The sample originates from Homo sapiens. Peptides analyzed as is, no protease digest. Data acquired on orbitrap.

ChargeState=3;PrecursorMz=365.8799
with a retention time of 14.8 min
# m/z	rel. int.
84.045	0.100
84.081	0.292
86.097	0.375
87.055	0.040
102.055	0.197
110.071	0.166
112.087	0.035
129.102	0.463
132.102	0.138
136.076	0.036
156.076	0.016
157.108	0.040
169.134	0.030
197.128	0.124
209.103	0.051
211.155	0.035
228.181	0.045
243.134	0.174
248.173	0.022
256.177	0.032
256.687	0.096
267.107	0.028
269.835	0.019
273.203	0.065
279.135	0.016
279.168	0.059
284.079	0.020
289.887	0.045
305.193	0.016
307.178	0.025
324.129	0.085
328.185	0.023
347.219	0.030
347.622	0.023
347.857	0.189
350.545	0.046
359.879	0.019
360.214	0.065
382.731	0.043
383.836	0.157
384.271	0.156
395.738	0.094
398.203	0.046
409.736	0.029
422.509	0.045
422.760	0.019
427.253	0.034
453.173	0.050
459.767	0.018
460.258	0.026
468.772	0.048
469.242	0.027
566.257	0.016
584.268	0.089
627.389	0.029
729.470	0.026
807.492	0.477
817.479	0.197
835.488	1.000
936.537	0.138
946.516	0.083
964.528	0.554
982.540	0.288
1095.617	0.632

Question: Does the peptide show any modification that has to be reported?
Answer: Modifications to report: none.

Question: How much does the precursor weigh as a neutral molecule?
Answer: 1094.618 Da, calculated as (m/z − 1.00728) × 3.

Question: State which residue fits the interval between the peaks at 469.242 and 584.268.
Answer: Between the peaks lies a gap of 115.026, matching aspartate (D), for which the residue mass is 115.027.

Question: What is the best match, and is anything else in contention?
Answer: RVKKDAHEL
Conf.: 0.99

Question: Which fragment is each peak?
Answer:
mz,ion
84.045,immonium E-H2O
84.081,immonium K-NH3
86.097,immonium L/I
102.055,immonium E
110.071,immonium H
112.087,immonium R-NH3
132.102,y1
209.103,int AH
228.181,a2
243.134,y2-H2O
248.173,b4-NH3++
256.177,b2
256.687,b4++
267.107,int HE
305.193,b5-H2O++
324.129,int DAH
359.879,precursor-H2O+++
384.271,b3
398.203,y3
409.736,b7-NH3++
453.173,int DAHE
469.242,y4
566.257,y5-H2O
584.268,y5
627.389,b5
807.492,a7
817.479,b7-H2O
835.488,b7
936.537,a8
946.516,b8-H2O
964.528,b8

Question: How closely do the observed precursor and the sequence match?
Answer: m/z calculated: 365.8805. Resulting error: -1.6 ppm.

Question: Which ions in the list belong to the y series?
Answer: y1, y3, y4 and y5.

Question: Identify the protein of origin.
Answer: Protein spire homolog 2 (SPIRE2, Q8WWL2), residues 305 to 313.

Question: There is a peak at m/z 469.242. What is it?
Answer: m/z 469.242 represents y4, namely the last 4 residues (AHEL), charge 1+.